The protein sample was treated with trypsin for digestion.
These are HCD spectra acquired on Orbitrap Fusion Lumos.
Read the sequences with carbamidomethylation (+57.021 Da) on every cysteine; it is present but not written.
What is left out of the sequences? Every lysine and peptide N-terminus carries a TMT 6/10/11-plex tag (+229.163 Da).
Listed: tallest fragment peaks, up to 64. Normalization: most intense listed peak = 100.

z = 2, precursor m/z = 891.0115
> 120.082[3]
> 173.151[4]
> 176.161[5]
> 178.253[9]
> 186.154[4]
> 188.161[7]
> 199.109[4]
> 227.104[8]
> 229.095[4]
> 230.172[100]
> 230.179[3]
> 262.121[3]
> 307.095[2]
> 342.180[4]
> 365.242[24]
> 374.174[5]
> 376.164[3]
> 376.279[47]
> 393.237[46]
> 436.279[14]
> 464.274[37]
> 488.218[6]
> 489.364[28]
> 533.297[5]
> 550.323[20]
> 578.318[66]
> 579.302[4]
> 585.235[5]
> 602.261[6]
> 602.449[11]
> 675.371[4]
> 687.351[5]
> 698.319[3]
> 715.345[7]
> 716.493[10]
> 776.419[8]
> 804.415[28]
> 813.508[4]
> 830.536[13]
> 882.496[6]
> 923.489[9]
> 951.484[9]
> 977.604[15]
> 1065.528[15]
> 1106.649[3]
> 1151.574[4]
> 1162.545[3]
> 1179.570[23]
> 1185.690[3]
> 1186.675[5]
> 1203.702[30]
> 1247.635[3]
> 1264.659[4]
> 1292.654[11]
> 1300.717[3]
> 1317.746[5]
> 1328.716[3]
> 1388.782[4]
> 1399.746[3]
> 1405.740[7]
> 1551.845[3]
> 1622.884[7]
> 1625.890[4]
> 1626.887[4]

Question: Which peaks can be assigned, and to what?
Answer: [(376.279, "y1"), (489.364, "y2"), (602.449, "y3"), (716.493, "y4"), (830.536, "y5"), (977.604, "y6"), (1106.649, "y7"), (1203.702, "y8"), (1317.746, "y9"), (1388.782, "y10"), (393.237, "b1"), (464.274, "b2"), (578.318, "b3"), (675.371, "b4"), (804.415, "b5"), (951.484, "b6"), (1065.528, "b7"), (1179.570, "b8"), (1292.654, "b9"), (1405.740, "b10"), (813.508, "y5-17"), (1185.690, "y8-18"), (1186.675, "y8-17"), (1300.717, "y9-17"), (1162.545, "b8-17"), (365.242, "a1"), (436.279, "a2"), (550.323, "a3"), (776.419, "a5"), (923.489, "a6"), (1151.574, "a8"), (1264.659, "a9"), (882.496, "p-17(2+)"), (199.109, "int. PE-28"), (227.104, "int. PE"), (229.095, "int. NN"), (262.121, "int. FN"), (342.180, "int. NNL"), (374.174, "int. PEF"), (376.164, "int. FNN"), (488.218, "int. NPEF"), (602.261, "int. PEFNN"), (715.345, "int. PEFNNL"), (120.082, "immonium F"), (230.172, "cleaved tag")]

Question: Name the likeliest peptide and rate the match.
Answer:
  YANPEFNNLIK, 0.99